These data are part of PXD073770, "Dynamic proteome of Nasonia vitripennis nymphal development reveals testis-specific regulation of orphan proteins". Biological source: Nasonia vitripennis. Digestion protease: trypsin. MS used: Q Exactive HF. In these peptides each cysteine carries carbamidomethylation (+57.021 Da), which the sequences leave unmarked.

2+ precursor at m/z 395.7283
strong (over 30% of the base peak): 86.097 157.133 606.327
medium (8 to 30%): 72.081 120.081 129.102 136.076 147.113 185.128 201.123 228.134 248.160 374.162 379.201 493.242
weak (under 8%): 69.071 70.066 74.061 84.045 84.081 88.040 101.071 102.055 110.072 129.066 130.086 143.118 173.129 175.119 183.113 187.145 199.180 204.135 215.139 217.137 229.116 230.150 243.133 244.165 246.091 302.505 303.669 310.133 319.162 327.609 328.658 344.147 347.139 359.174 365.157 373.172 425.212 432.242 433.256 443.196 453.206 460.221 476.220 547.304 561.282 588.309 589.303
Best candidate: AIINMTK, 98%
Modifications: none | Molecular formula: C34H63N9O10S | Intensity explained: 73% | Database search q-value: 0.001
Annotated peaks: imm. T 74.061, imm. K-NH3 84.081, imm. L/I 86.097, y1-H2O 129.102, y1-NH3 130.086, y1 147.113, a2 157.133, b2 185.128, IN internal 228.134, y2-H2O 230.150, NM internal 246.091, y2 248.160, y5^2 303.669, NMT internal 347.139, INM internal 359.174, y3 379.201, INMT internal 460.221, y4-NH3 476.220, y4 493.242, y5-NH3 589.303, y5 606.327